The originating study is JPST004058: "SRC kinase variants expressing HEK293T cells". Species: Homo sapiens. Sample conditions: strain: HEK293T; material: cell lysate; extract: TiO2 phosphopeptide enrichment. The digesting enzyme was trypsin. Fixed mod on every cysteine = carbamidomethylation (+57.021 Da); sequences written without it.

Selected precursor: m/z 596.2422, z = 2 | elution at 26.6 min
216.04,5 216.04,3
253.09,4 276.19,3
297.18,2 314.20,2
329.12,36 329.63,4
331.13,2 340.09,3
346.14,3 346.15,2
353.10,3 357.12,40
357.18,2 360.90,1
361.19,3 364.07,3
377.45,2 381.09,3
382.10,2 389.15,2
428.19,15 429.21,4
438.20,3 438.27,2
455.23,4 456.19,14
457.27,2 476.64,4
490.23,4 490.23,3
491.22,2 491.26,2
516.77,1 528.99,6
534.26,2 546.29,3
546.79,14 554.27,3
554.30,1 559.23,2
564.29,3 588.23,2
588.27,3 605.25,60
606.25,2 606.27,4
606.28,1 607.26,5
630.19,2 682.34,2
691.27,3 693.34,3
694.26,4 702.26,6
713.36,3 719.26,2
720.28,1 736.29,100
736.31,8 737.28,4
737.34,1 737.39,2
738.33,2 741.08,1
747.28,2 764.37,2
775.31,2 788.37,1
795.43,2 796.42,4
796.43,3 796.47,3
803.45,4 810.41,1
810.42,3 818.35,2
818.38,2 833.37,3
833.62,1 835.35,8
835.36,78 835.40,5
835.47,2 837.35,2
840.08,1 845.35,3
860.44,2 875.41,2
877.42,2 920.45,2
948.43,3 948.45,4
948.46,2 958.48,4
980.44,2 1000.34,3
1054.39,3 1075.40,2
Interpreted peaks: 216.04 [a1], 329.12 [a2], 346.15 [internal VMD], 357.12 [b2], 361.19 [y3], 428.19 [a3], 456.19 [b3], 490.23 [y4], 588.23 [y5-NH3], 605.25 [y5], 702.26 [b5], 719.26 [y6-NH3], 736.29 [y6], 835.36 [y7], 948.45 [y8]
Ranking:
#1 Y(+79.97)LVMDEADR: very strong, 99%
Chemical formula: C47H75N12O20PS | Error: +1.6 ppm | Intensity explained: 61% | Backbone bonds with an ion: 6 of 8 | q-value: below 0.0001 | Protein's organism: Homo sapiens